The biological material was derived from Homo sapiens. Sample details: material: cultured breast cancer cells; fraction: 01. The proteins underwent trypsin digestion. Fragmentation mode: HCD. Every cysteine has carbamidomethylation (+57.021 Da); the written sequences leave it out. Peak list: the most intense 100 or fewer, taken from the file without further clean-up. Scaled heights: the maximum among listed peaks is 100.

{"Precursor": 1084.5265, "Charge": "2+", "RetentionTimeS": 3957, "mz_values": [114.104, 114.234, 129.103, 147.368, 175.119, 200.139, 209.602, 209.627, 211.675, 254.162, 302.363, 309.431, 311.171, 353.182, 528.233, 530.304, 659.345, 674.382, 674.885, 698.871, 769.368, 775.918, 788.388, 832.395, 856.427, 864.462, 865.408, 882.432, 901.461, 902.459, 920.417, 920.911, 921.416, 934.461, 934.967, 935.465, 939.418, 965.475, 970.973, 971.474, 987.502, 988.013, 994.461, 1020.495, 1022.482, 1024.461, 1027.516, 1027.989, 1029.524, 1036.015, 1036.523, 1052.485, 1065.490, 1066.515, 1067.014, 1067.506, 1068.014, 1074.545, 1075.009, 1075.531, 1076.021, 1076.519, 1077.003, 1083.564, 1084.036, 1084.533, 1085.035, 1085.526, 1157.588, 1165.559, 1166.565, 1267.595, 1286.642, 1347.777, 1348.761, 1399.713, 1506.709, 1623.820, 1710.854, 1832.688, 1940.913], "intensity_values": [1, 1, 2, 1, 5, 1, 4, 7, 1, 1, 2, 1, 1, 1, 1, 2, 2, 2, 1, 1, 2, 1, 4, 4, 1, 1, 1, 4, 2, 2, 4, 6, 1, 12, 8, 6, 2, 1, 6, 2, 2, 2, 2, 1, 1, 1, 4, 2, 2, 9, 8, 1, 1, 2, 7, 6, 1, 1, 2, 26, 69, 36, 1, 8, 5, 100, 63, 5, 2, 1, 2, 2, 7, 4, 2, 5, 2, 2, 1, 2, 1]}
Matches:
* QVTESSHLEQQLEEANAVR - 0.90
Modifications: none; Molecular formula: C89H146N28O35; Mass error: -5.6 ppm; Explained intensity: 69%; Source protein: Serine/threonine-protein kinase MRCK alpha (CDC42BPA, Q5VT25); Residues: 502-520; Protein's organism: Homo sapiens; Order not shown by the fragments: T3-E4, S6-H7, A15-V18
Annotated peaks: y1 at 175.12 | y5 at 530.30 | y6 at 659.35 | y7 at 788.39 | y8 at 901.46 | y9 at 1029.52 | y10 at 1157.59 | y11 at 1286.64 | y12 at 1399.71 | y14 at 1623.82 | y15 at 1710.85 | y17 at 1940.91 | y17²⁺ at 970.97 | y18²⁺ at 1020.50 | b8 at 882.43 | b11 at 1267.60 | b3-H2O at 311.17 | b5-NH3 at 528.23 | b8-NH3 at 865.41 | b9-NH3 at 994.46 | b17-NH3²⁺ at 939.42 | a2 at 200.14 | precursor-H2O²⁺ at 1075.53 | precursor-NH3²⁺ at 1076.02 | precursor²⁺ at 1084.53 | y8 13C at 902.46 | y17²⁺ 13C at 971.47 | precursor-NH3²⁺ 13C at 1076.52 | precursor²⁺ 13C at 1085.04